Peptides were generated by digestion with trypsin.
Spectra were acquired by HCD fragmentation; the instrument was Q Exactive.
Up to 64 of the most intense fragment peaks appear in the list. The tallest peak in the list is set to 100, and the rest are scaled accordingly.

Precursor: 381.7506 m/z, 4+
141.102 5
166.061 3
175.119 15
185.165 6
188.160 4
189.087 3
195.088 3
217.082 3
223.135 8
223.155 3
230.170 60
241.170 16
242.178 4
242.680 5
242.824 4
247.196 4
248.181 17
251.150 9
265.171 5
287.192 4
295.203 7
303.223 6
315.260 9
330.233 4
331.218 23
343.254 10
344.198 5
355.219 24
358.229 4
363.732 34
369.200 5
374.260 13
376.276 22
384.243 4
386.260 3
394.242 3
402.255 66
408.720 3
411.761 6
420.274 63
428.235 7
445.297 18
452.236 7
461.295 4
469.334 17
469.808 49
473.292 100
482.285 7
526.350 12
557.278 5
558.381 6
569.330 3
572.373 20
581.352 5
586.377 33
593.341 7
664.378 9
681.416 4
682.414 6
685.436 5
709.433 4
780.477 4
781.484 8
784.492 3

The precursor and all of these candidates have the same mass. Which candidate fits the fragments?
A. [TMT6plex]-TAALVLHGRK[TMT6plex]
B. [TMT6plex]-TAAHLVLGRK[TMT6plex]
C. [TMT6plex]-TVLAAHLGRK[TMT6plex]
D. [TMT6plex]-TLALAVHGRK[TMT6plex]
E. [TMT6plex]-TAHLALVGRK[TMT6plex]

Option A, [TMT6plex]-TAALVLHGRK[TMT6plex].

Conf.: 99%
Explained peaks: 195.088 is internal HG | 223.155 is internal LH-CO | 230.170 is whole tag | 242.824 is y4^3+ | 251.150 is internal LH | 295.203 is y3^2+ | 303.223 is a1 | 331.218 is b1 | 355.219 is y4-NH3^2+ | 363.732 is y4^2+ | 374.260 is a2 | 376.276 is y1 | 384.243 is b2-H2O | 402.255 is b2 | 411.761 is y5-NH3^2+ | 420.274 is y5^2+ | 445.297 is a3 | 461.295 is y6-NH3^2+ | 469.808 is y6^2+ | 473.292 is b3 | 526.350 is y7^2+ | 558.381 is a4 | 572.373 is y3-NH3 | 586.377 is b4 | 709.433 is y4-NH3